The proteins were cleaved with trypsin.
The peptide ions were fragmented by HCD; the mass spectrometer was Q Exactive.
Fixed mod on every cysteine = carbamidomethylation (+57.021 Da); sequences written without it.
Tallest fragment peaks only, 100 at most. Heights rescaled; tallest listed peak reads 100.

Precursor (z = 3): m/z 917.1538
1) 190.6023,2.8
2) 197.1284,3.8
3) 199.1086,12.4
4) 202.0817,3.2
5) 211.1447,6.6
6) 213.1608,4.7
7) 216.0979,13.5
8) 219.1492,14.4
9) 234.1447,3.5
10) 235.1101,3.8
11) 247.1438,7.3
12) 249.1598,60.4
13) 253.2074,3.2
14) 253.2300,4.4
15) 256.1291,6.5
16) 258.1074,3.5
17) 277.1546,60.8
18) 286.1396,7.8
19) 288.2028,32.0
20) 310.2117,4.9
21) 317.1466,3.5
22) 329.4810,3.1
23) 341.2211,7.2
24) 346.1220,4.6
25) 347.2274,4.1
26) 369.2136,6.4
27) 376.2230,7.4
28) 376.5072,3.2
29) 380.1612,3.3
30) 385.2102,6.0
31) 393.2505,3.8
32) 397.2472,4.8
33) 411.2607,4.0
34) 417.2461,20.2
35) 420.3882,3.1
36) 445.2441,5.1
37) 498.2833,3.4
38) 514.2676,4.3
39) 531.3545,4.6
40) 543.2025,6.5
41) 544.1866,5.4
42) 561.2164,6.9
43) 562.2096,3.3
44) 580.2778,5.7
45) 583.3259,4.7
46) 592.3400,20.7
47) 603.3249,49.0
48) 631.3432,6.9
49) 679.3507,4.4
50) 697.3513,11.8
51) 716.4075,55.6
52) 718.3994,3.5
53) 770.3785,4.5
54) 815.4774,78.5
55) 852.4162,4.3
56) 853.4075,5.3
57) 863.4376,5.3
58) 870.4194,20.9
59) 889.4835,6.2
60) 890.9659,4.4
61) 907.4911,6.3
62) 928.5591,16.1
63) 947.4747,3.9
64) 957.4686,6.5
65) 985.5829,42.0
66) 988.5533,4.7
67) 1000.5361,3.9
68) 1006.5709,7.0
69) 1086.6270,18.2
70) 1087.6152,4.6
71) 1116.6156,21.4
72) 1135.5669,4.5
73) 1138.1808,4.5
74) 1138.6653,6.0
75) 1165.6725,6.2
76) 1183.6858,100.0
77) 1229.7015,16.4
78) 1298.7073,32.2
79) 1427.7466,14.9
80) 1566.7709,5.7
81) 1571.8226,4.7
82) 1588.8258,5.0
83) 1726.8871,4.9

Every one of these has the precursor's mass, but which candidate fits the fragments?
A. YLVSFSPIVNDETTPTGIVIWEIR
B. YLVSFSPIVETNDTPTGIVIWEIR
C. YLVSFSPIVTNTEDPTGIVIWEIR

(C)
The counts of b and y ions that match are 16 for A, 16 for B and 18 for C.

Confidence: 99%
What each peak is: 288.2028 [y2] | 417.2461 [y3] | 603.3249 [y4] | 716.4075 [y5] | 815.4774 [y6] | 928.5591 [y7] | 985.5829 [y8] | 1086.6270 [y9] | 1183.6858 [y10] | 592.3400 [y10(2+)] | 1298.7073 [y11] | 1427.7466 [y12] | 277.1546 [b2] | 376.2230 [b3] | 697.3513 [b6] | 907.4911 [b8] | 1006.5709 [b9] | 1566.7709 [b14] | 1165.6725 [y10-18] | 863.4376 [y15-18(2+)] | 445.2441 [b4-18] | 679.3507 [b6-18] | 889.4835 [b8-18] | 988.5533 [b9-18] | 249.1598 [a2] | 199.1086 [int. PT] | 211.1447 [int. PI] | 213.1608 [int. LV] | 216.0979 [int. TN] | 256.1291 [int. PTG] | 310.2117 [int. PIV] | 317.1466 [int. TNT] | 346.1220 [int. TED] | 369.2136 [int. PTGI] | 397.2472 [int. SPIV] | 411.2607 [int. PIVT]